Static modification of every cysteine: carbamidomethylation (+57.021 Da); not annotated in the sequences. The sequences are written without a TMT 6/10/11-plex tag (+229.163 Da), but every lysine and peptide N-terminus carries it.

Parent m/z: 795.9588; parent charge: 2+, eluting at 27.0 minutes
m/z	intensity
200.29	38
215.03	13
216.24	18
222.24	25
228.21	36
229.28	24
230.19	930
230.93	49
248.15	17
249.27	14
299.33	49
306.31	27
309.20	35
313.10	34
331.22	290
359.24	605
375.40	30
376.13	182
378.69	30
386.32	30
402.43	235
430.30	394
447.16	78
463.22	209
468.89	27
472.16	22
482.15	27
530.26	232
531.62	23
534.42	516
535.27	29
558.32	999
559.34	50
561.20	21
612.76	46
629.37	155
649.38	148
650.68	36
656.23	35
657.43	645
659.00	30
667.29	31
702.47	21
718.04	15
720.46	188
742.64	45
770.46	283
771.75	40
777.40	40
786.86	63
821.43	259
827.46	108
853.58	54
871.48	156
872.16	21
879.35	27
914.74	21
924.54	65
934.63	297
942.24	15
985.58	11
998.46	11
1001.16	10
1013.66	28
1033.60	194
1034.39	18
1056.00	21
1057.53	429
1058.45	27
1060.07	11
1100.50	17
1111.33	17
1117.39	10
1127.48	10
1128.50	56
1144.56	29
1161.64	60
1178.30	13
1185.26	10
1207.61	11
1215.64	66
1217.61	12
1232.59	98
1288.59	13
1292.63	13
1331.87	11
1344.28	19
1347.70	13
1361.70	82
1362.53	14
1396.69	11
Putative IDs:
  EAQVLTADASK (confident)
PTMs: only the fixed ones
Chemical formula: C63[13C]8H121N15[15N]2O23
Monoisotopic mass: 1589.9030 Da
Precursor error: +0.0 ppm
Share of listed intensity explained: 72%
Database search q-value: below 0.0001
Taxon: Mus musculus
Explained peaks: 331.22 -> a1+ | 359.24 -> b1+ | 376.13 -> y1+ | 402.43 -> y6-H2O++ or a2+ | 430.30 -> b2+ | 463.22 -> y2+ | 530.26 -> a3+ | 534.42 -> y3+ | 535.27 -> y3+ isotope | 558.32 -> b3+ | 559.34 -> b3+ isotope | 629.37 -> a4+ | 649.38 -> y4+ | 657.43 -> b4+ | 702.47 -> y5-H2O+ | 720.46 -> y5+ | 770.46 -> b5+ | 821.43 -> y6+ | 853.58 -> b6-H2O+ | 871.48 -> b6+ | 924.54 -> b7-H2O+ | 934.63 -> y7+ | 1033.60 -> y8+ | 1057.53 -> b8+ | 1058.45 -> b8+ isotope | 1128.50 -> b9+ | 1144.56 -> y9-NH3+ | 1161.64 -> y9+ | 1232.59 -> y10+

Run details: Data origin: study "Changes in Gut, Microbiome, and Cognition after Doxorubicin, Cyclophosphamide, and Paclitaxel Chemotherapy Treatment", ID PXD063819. Sample: Mus musculus. Mice were treated with chemotherapy (doxorubicin, cyclophosphamide and paclitaxel) to relate intestinal inflammation, gut microbiome changes and cognitive changes. Proteins were quantified in one TMT multiplex combining treated and control samples, split into basic-pH super-fractions. Protein cleavage by trypsin. Which instrument? Orbitrap Eclipse. Fragment tolerance: 0.5 m/z.